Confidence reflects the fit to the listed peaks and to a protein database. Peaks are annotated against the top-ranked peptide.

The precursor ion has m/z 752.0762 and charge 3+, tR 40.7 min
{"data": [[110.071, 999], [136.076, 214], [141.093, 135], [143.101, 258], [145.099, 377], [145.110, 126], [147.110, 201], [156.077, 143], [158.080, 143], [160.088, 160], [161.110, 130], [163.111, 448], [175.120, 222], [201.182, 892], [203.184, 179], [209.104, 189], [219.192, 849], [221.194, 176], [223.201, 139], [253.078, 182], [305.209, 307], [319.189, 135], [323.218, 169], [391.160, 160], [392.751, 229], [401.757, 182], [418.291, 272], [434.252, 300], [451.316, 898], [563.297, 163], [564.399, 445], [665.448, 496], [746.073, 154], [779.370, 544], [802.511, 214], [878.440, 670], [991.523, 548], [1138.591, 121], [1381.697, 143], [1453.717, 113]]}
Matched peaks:
mz,ion
451.316,y1
564.399,y2
665.448,y3
802.511,y4
401.757,y4^2
434.252,b1
563.297,b2
779.370,b4
878.440,b5
991.523,b6
1138.591,b7
392.751,y4-H2O^2
746.073,p-H2O^3
209.104,int. AH
391.160,int. FQD
110.071,imm H
Match: [+304.2054]-EESEVIFQDAHTLK[+304.2054] (99%)
Modified residues: an iTRAQ 8-plex tag on the N-terminus and an iTRAQ 8-plex tag on K14
Monoisotopic mass: 2253.2102 Da
Share of listed intensity explained: 51%
Cleavages seen: 10 of 13
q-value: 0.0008
Species: Penaeus vannamei
Measured neutral mass: 2253.207 Da

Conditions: Biological source: Penaeus vannamei. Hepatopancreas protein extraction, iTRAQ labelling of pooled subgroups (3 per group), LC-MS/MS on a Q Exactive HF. Sample conditions: material: hepatopancreas; treatment: white spot syndrome virus infection; time: 12 h post infection. For digestion, trypsin was used. Instrument for these spectra: Q Exactive HF.